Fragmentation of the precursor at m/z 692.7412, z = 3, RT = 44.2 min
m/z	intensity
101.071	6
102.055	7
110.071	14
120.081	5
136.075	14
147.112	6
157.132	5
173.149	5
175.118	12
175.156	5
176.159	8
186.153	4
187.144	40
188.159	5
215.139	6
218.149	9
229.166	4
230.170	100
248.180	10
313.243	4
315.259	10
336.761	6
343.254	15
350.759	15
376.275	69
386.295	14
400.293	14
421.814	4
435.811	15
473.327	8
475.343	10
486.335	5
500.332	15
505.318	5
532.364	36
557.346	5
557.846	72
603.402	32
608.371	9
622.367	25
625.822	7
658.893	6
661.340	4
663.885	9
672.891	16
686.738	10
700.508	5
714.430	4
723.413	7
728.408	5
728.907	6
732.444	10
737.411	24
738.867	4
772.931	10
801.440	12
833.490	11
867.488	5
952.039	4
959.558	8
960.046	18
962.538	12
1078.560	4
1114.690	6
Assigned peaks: y1 +K(tmt) (376.28) | y2 +V (475.34) | y3 +G (532.36) | y4 +A (603.40) | y5 +E (732.44) | y6 +T (833.49) | y7 +E (962.54) | y12^2 (867.49) | b1 +(tmt)-I (343.25) | b2 +K(tmt) (700.51) | b2^2 (350.76) | b3^2 +V (400.29) | b4^2 +A (435.81) | b5^2 +E (500.33) | b6 +D (1114.69) | b6^2 (557.85) | b7^2 +E (622.37) | b8^2 +T (672.89) | b9^2 +E (737.41) | b10^2 +A (772.93) | b11^2 +G (801.44) | y5-H2O (714.43) | b8-H2O^2 (663.89) | b9-H2O^2 (728.41) | a1 (315.26) | parent-H2O^3 (686.74) | imm E (102.06) | intact tag (230.17) | b9-H2O^2 M+1 (728.91)
ID: (tmt)-IK(tmt)VAEDETEAGVK(tmt)
Assignment confidence: high
Elemental formula: C83[13C]12H161N18[15N]3O29; Monoisotopic mass: 2075.2083 Da; Precursor error: -3.1 ppm; Backbone bonds with an ion: 12 of 12; Protein match: Amino acid transporter heavy chain SLC3A2 (Slc3a2, P10852); Residues: 41-53; Taxon: Mus musculus; Stretches of unproven order: none

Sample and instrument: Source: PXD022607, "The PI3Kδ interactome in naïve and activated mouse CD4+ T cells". The sample originates from Mus musculus. Sample details: material: CD4+ T cell blasts; extract: streptavidin affinity purification; mixed: p110δ-AviTag vs control pull-down, unstimulated vs TCR-stimulated. Digestion was done with trypsin. Spectra were acquired by HCD fragmentation; the instrument was Q Exactive Plus.